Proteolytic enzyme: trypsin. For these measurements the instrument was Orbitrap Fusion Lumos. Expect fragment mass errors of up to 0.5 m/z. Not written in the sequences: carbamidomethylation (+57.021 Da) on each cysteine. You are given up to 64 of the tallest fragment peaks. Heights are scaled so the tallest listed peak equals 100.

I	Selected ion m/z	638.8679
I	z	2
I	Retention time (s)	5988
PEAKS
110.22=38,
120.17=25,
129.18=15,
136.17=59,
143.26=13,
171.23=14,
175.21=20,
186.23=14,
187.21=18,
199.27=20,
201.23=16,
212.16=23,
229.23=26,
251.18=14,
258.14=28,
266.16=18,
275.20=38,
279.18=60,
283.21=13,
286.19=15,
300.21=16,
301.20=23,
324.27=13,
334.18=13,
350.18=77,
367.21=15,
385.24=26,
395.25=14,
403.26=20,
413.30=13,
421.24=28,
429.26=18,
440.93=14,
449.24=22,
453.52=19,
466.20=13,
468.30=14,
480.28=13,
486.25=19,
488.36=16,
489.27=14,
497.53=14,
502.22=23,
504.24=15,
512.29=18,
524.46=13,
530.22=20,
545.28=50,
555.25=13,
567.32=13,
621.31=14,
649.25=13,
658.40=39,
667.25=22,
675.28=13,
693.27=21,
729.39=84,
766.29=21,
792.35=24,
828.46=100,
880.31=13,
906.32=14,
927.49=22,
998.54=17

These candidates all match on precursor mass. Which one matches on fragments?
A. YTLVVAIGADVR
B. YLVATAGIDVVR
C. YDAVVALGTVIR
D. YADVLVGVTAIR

The answer is C, YDAVVALGTVIR.

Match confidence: 99%
Annotation: y(1) (175.21), a(2) (251.18), b(2) (279.18), b(3) (350.18), a(4) (421.24), b(4) (449.24), y(4) (488.36), b(5)-H2O (530.22), y(5) (545.28), y(6) (658.40), y(7) (729.39), y(8) (828.46), y(9) (927.49), y(10) (998.54)